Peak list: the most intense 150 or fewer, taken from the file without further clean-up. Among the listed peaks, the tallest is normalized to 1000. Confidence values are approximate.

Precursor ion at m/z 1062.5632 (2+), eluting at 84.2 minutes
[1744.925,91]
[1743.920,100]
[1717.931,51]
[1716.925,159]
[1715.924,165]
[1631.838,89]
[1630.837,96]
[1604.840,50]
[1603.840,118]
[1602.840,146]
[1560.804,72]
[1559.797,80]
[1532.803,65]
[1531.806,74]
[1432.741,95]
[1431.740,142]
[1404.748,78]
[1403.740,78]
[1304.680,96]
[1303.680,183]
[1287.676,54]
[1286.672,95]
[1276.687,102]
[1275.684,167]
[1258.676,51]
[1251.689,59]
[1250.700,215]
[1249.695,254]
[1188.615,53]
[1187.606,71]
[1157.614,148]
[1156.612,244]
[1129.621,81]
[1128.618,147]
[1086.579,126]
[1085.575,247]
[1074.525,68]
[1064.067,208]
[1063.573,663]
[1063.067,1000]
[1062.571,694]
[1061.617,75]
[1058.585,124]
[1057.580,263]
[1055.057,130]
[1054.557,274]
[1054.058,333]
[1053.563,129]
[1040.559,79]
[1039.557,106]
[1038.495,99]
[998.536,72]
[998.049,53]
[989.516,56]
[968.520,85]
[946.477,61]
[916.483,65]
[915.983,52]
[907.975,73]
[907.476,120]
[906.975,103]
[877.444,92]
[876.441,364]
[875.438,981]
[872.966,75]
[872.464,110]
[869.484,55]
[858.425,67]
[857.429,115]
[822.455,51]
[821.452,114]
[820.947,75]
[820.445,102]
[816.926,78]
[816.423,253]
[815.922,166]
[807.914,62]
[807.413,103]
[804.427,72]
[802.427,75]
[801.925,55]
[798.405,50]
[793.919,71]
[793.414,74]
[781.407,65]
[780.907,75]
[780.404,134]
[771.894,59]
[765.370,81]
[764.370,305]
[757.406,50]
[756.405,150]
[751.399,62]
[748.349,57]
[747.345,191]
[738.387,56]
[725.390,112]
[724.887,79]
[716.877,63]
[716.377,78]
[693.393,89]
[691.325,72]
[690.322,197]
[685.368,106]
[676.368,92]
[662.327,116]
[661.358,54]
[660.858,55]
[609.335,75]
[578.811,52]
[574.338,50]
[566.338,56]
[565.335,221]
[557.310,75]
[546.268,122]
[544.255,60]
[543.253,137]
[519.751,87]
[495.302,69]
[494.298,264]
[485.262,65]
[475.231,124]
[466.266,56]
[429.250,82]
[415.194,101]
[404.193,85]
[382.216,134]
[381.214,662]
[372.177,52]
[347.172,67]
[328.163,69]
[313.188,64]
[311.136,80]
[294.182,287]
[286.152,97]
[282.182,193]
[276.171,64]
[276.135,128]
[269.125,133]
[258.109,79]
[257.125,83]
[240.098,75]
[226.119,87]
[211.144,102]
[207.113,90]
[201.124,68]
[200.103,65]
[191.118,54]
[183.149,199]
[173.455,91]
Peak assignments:
prec(2+) M+1: 1063.067
b7: 875.438
prec(2+): 1062.571
prec(2+) M+2: 1063.573
y3: 381.214
b7 M+1: 876.441
prec-NH3(2+): 1054.058
y2: 294.182
prec-NH3(2+) M+1: 1054.557
y4: 494.298
a9: 1057.580
y11: 1249.695
b14(2+) M+1: 816.423
b9: 1085.575
b10: 1156.612
y5: 565.335
y11 M+1: 1250.700
prec(2+) M+3: 1064.067
internal PI-CO: 183.149
b5: 690.322
internal PIA: 282.182
b6: 747.345
b11: 1303.680
a11: 1275.684
b14(2+): 815.922
a15: 1715.924
a15 M+1: 1716.925
b10 M+1: 1157.614
a10: 1128.618
a14: 1602.840
b12: 1431.740
b4: 543.253
b13(2+): 780.404
y3 M+1: 382.216
b2-NH3: 269.125
prec-NH3(2+) M+2: 1055.057
prec-H2O(2+): 1053.563
internal QF: 276.135
b9 M+1: 1086.579
a9 M+1: 1058.585
internal AFQQ: 475.231
b16-H2O(2+) M+1: 907.476
a14 M+1: 1603.840
a5: 662.327
b7-H2O: 857.429
y7: 821.452
b15(2+): 872.464
internal PIAFQQ: 685.368
y9: 1039.557
b14-NH3(2+): 807.413
b16-H2O(2+): 906.975
a11 M+1: 1276.687
internal PI: 211.144
b3: 415.194
b15: 1743.920
b2: 286.152
b11 M+1: 1304.680
b14: 1630.837
b12 M+1: 1432.741
b7 M+2: 877.444
y6-NH3: 676.368
b15 M+1: 1744.925
b14 M+1: 1631.838
y6: 693.393
internal FQQ: 404.193
y8: 968.520
internal QQ: 257.125
internal PIAF: 429.250
a10 M+1: 1129.621
b13: 1559.797
internal EQ: 258.109
y9 M+1: 1040.559
a12: 1403.740
b14(2+) M+2: 816.926
a12 M+1: 1404.748
b12(2+): 716.377
b13(2+) M+1: 780.907
internal PIAFQ: 557.310
internal EQ-H2O: 240.098
b15(2+) M+1: 872.966
a13: 1531.806
b16-H2O(2+) M+2: 907.975
b13 M+1: 1560.804
b5 M+1: 691.325
y7-NH3: 804.427
y4 M+1: 495.302
internal QQA: 328.163
internal IS: 201.124
b7-H2O M+1: 858.425
internal AFQ: 347.172
a13 M+1: 1532.803
internal QA: 200.103
b16(2+) M+1: 916.483
b13(2+) M+2: 781.407
y2-H2O: 276.171
internal QAI: 313.188
b12(2+) M+1: 716.877
b14-NH3(2+) M+1: 807.914
b4 M+1: 544.255
b13-NH3(2+): 771.894
b6 M+1: 748.349
b17(2+): 989.516
y5 M+1: 566.338
y17(2+): 998.049
b16(2+): 915.983
b10(2+): 578.811
a15 M+2: 1717.931
y7 M+1: 822.455
a14 M+2: 1604.840
Candidate: EREQFGKPIAFQQAISFK
Confidence: secure, 99%
Modified residues: none | Molecular formula: C98H150N26O27 | Calculated mass: 2123.1164 Da | Intensity explained: 84% | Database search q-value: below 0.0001 | Precursor neutral mass: 2123.112 Da | Order not shown by the fragments: P8-I9

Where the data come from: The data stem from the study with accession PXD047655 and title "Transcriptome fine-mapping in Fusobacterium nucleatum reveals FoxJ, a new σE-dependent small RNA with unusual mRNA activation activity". The sample derives from Fusobacterium nucleatum subsp. nucleatum ATCC 23726. The sample: strain: ATCC 23726; material: cells; genome: NZ_CP028109.1. Protein cleavage by trypsin. Data were collected with HCD fragmentation on Orbitrap Fusion.